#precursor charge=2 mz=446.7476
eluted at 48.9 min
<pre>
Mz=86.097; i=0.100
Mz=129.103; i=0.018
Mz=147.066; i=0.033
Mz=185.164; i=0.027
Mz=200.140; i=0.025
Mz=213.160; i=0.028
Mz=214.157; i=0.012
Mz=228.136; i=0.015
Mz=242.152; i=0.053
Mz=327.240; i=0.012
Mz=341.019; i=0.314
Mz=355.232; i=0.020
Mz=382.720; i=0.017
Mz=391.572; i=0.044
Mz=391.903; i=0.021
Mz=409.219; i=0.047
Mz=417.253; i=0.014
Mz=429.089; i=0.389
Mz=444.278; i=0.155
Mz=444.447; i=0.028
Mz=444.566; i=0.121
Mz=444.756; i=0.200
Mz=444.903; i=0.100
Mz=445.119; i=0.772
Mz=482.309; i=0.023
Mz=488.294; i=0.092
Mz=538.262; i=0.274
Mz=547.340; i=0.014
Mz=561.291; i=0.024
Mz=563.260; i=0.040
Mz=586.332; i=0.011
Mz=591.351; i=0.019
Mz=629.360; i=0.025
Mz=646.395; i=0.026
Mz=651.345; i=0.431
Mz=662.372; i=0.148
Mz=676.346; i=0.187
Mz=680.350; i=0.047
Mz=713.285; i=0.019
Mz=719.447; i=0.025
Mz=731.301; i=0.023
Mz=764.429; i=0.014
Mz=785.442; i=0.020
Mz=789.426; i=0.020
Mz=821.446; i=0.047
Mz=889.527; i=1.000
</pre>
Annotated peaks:
409.219 → y(3)+
538.262 → y(4)+
651.345 → y(5)+
764.429 → y(6)+
382.720 → y(6)++
821.446 → y(7)+
242.152 → b(3)+
355.232 → b(4)+
214.157 → a(3)+
327.240 → a(4)+
86.097 → immonium L/I
Possible sequences: {"AGIIEAYR": "very high"}
Formula: C40H65N11O12
Theoretical neutral mass: 891.4814 Da
Precursor mass error: -0.9 ppm
Intensity explained: 20%
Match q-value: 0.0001
From protein: DNA gyrase subunit A (gyrA, A0A423L5S0)
Protein positions: 227-234
Protein's organism: Pseudomonas fluorescens

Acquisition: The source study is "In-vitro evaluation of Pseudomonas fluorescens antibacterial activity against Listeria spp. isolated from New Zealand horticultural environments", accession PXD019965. The analysed material came from Pseudomonas fluorescens. Experimental condition: material: cells; medium: BHI broth; time: 24 h growth; extract: whole-cell lysate, tryptic digest. Protein digestion was performed with trypsin. The mass spectrometer was TripleTOF 6600.